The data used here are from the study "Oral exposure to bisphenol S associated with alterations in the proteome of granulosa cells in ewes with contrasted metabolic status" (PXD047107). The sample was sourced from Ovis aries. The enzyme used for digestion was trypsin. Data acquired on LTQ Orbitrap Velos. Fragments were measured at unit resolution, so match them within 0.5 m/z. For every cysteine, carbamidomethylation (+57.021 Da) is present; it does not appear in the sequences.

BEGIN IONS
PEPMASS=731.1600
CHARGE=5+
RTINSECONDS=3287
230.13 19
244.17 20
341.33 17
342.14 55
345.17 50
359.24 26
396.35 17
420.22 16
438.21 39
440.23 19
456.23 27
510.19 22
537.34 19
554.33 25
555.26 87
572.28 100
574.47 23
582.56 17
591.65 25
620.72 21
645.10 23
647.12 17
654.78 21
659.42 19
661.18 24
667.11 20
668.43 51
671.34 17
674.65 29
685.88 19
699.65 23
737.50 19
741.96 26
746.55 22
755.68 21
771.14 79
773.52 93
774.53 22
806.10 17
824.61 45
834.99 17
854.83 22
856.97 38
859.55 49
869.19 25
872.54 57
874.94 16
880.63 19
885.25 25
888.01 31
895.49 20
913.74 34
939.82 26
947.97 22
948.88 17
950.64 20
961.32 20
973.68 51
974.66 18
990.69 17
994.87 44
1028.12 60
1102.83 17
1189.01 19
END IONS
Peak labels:
| m/z | ion |
|---|---|
| 345.17 | y_3+ +PTK |
| 659.42 | y_6+ +SNI |
| 773.52 | y_7+ +N |
| 872.54 | y_8+ +V |
| 973.68 | y_9+ +T |
| 859.55 | y_22+++ |
| 913.74 | y_23+++ +Y |
| 994.87 | y_25+++ +NE |
| 230.13 | b_2+ +DN |
| 359.24 | b_3+ +E |
| 671.34 | b_6+ +NVV |
| 342.14 | b_3-NH3+ |
| 456.23 | b_4-NH3+ |
| 554.33 | y_5-H2O+ or b_5-H2O+ |
| 555.26 | b_5-NH3+ or y_5-NH3+ |
| 572.28 | b_5+ or y_5+ |
| 774.53 | y_7+ isotope |
| 974.66 | y_9+ isotope |
Matches: {"DNENVVNEYSSHLEKHQLYIHETVNSNIPTK": 0.99}
PTMs: none | Chemical formula: C158H243N45O55 | Calculated mass: 3650.7601 Da | Precursor mass error: +1.0 ppm | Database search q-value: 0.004 | Observed mass: 3650.764 Da